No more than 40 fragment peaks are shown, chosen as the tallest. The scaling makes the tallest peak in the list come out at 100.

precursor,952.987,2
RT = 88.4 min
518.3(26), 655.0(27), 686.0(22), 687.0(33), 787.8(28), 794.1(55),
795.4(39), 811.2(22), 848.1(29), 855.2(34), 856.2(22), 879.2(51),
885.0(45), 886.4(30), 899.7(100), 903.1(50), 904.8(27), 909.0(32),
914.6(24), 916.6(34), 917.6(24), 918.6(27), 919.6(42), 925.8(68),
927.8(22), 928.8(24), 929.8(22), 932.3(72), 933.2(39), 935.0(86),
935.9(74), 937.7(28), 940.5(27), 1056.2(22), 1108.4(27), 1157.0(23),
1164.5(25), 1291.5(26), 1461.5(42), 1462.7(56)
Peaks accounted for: 518.3 y4; 787.8 y14++; 1164.5 y10; 1461.5 y13
Sequences that fit:
1. C(cam)AVLPLSGNAEFQPFVR (probable)
Elemental formula: C86H133N23O24S
Cleavages seen: 4 of 16
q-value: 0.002
Order taken from the database: C1-V3, P5-S7, G8-Q13, P14-R17

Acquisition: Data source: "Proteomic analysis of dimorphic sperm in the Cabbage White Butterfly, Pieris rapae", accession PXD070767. Sample: Pieris rapae rapae. Experimental condition: health: wild-caught adult male. The protease used was trypsin. The measurements used Orbitrap Fusion Lumos as the mass spectrometer and CID for fragmentation. Fragment tolerance: 0.5 m/z.